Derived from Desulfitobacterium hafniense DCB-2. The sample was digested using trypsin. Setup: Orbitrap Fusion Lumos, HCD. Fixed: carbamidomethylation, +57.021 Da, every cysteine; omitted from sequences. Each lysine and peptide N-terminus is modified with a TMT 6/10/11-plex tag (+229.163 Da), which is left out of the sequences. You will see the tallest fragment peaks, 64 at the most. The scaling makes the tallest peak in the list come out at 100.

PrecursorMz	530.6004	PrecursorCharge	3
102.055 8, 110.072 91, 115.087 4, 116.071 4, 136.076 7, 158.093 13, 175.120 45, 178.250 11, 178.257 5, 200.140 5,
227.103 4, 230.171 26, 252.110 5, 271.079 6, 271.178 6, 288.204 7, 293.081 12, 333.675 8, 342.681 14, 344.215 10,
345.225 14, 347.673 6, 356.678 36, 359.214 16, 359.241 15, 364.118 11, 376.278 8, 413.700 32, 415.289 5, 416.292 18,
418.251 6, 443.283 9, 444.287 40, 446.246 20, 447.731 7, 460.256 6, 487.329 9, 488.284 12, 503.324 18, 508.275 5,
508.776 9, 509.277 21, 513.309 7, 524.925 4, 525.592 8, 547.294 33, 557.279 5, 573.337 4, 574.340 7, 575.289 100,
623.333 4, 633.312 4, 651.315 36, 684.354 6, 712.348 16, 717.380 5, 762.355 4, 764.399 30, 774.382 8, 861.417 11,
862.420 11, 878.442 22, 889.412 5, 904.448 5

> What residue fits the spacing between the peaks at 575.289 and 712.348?
With a residue mass of 137.059, histidine (H) matches the gap of 137.059.

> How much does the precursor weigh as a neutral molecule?
The m/z less the proton mass (1.00728), all multiplied by 3, is 1588.779 Da.

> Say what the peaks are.
175.120: y1 +R
288.204: y2 +L
359.241: y3 +A
488.284: y4 +E
651.315: y5 +M[Dioxidation]
764.399: y6 +I
878.442: y7 +N
359.214: b1 +E
446.246: b2 +S
575.289: b3 +E
712.348: b4 +H
356.678: b4^2+
413.700: b5^2+ +N
158.093: y1-NH3
271.178: y2-NH3
861.417: y7-NH3
557.279: b3-H2O
347.673: b4-H2O^2+
418.251: a2
547.294: a3
684.354: a4
524.925: p-NH3^3+
252.110: internal-HN
293.081: internal-M[Dioxidation]E
364.118: internal-M[Dioxidation]EA
102.055: immonium E
110.072: immonium H
230.171: tag ion
862.420: y7-NH3 iso1

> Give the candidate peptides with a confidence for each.
ESEHNIM[Dioxidation]EALR (fairly confident, 90%)

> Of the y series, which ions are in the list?
y1, y2, y3, y4, y5, y6 and y7.

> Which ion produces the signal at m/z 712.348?
The identity of the m/z 712.348 peak is b4: the first 4 residues (ESEH), charge 1+.

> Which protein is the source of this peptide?
Glutamate--tRNA ligase (gltX, Q250Q8), residues 51 to 61.